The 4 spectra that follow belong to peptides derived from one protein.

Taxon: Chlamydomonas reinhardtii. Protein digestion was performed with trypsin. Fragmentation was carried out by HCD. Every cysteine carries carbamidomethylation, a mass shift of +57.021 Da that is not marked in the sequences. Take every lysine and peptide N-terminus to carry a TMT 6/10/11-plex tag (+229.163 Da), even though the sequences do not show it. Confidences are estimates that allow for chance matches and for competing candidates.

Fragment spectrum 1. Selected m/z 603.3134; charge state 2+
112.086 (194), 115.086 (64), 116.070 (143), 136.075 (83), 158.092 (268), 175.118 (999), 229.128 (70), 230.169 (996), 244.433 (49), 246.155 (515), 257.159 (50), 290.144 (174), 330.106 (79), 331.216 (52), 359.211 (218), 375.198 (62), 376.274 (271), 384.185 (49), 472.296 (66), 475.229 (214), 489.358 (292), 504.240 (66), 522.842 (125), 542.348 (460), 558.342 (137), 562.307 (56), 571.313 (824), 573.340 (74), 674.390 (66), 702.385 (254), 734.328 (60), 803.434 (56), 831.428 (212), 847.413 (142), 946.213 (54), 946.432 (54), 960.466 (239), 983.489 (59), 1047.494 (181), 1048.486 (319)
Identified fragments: 175.12 -> y1; 230.17 -> whole tag; 246.16 -> y2; 158.09 -> y1-NH3; 702.39 -> b4; 960.47 -> b6; 359.21 -> b1; 831.43 -> b5; 112.09 -> imm(R-NH3); 847.41 -> y7; 573.34 -> b3; 229.13 -> y2-NH3; 472.30 -> b2; 674.39 -> a4; 504.24 -> y4; 375.20 -> y3; 734.33 -> y6; 803.43 -> a5; 331.22 -> a1
Top hit: ELTEEEAR [very strong, 99%]

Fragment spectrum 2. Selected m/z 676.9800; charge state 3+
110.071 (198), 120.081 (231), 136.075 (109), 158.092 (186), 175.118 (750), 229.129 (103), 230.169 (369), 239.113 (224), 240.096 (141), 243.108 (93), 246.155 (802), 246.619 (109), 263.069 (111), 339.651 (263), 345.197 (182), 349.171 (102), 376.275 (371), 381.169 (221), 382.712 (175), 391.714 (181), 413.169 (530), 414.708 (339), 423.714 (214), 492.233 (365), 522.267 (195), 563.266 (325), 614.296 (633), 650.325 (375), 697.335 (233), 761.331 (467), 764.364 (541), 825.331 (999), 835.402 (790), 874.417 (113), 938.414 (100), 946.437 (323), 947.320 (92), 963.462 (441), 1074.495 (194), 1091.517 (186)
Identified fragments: 825.33 -> b5; 246.16 -> y2; 835.40 -> y8; 175.12 -> y1; 614.30 -> b4-CH4SO; 764.36 -> y7; 761.33 -> b5-CH4SO; 963.46 -> y9; 650.33 -> y6; 230.17 -> whole tag; 492.23 -> b2; 563.27 -> b3; 946.44 -> y9-NH3; 120.08 -> imm(F); 522.27 -> y4; 1074.50 -> y10-NH3; 1091.52 -> y10; 158.09 -> y1-NH3; 345.20 -> b1; 874.42 -> b6-CH4SO; 263.07 -> int DM[+15.9949]; 229.13 -> y2-NH3; 938.41 -> b6; 243.11 -> int ANG
Top hit: DM[+15.9949]ADM[+15.9949]IQQANGAFEAR [very strong, 99%]

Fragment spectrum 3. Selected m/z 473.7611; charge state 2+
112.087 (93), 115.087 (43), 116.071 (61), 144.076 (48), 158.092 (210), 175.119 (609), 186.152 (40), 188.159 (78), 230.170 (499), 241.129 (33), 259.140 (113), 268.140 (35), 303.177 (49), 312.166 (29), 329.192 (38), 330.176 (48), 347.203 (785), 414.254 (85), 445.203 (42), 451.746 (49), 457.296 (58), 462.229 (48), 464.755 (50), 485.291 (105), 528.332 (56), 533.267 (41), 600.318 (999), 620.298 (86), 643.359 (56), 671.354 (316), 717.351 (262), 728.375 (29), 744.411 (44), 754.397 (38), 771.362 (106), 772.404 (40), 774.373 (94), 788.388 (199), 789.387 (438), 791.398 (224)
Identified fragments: 600.32 -> b4; 347.20 -> y3; 175.12 -> y1; 230.17 -> whole tag; 671.35 -> b5; 158.09 -> y1-NH3; 259.14 -> y2-NH3; 485.29 -> b3; 112.09 -> imm(R-NH3); 620.30 -> y6; 414.25 -> b2; 457.30 -> a3; 643.36 -> a5; 464.76 -> prec-H2O++; 462.23 -> y4; 330.18 -> y3-NH3; 744.41 -> a6; 445.20 -> y4-NH3; 533.27 -> y5; 772.40 -> b6; 329.19 -> y3-H2O; 754.40 -> b6-H2O
Top hit: PSADATR [very strong, 99%]

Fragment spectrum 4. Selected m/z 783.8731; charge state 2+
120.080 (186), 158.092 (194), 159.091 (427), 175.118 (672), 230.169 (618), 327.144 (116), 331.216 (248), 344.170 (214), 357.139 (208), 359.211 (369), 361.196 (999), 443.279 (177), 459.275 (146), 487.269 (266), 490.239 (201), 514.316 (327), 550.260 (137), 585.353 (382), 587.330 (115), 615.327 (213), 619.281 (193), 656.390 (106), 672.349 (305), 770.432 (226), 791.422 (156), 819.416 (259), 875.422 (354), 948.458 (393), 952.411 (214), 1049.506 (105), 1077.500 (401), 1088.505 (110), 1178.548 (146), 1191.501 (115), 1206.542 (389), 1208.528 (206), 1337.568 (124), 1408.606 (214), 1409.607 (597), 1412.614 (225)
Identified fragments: 361.20 -> y2; 175.12 -> y1; 230.17 -> whole tag; 159.09 -> imm(W); 1077.50 -> b7; 948.46 -> b6; 1206.54 -> b8; 359.21 -> b1; 672.35 -> b4; 487.27 -> b2; 819.42 -> b5; 331.22 -> a1; 344.17 -> y2-NH3; 952.41 -> y7; 615.33 -> b3; 1208.53 -> y9; 490.24 -> y3; 158.09 -> y1-NH3; 619.28 -> y4; 120.08 -> imm(F); 791.42 -> a5; 459.28 -> a2; 1178.55 -> a8; 587.33 -> a3; 1191.50 -> y9-NH3; 1049.51 -> a7
Top hit: EQQGFEEEWR [very strong, 99%]

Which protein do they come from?
Outer dynein arm protein 1 (ODA1, A8JF70).

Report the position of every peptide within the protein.
PSADATR (2-8), DMADMIQQANGAFEAR (187-202), EQQGFEEEWR (219-228), ELTEEEAR (374-381).

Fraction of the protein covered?
Sequence coverage: 41/552 residues, 7%.